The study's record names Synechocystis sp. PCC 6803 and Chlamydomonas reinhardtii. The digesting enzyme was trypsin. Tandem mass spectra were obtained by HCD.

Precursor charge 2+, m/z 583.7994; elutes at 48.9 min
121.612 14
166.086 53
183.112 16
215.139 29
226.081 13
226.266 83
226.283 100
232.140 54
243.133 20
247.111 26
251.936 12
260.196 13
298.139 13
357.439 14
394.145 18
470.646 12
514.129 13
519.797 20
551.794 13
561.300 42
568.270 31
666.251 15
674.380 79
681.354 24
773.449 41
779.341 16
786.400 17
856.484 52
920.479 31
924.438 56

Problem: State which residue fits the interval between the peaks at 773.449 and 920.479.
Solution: Taking the difference yields 147.030, in agreement with methionine (M) with oxidation, residue mass 147.035.

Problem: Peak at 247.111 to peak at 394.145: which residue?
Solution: The gap is 147.034, which matches methionine (M) with oxidation, residue mass 147.035.

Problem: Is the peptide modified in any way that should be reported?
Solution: The answer is yes: oxidation on M2 and oxidation on M3.

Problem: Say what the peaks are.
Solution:
232.14 → y2+ +GR
561.30 → y5+ +ITD
674.38 → y6+ +L
773.45 → y7+ +V
920.48 → y8+ +M[Oxidation]
247.11 → b2+ +VM[Oxidation]
394.15 → b3+ +M[Oxidation]
856.48 → y8-CH4SO+
183.11 → b2-CH4SO+
551.79 → precursor-CH4SO++

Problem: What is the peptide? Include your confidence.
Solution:
1) VM[Oxidation]M[Oxidation]VLITDGR - 0.99

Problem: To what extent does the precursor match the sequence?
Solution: Referenced to the computed m/z of 583.7990, the error is +0.6 ppm.

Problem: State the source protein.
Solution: Mg-protoporphyrin IX chelatase (CHLRE_05g242000v5, A8I531, Chlamydomonas reinhardtii), residues 661 to 670.